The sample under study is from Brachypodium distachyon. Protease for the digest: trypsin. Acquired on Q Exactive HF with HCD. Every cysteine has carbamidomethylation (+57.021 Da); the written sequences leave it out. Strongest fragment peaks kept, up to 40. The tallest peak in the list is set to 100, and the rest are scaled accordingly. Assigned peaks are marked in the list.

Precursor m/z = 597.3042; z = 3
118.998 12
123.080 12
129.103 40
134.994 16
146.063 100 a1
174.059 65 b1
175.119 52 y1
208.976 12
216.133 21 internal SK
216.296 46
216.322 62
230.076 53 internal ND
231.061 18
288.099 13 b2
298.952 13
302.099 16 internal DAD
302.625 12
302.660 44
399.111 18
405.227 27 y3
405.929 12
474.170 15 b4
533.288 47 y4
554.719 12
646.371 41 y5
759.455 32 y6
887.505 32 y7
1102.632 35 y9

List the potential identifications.
1. (+42.01)-MNDADVSKQILQMVR, secure, 99%

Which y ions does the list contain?
y1, y3, y4, y5, y6, y7 and y9.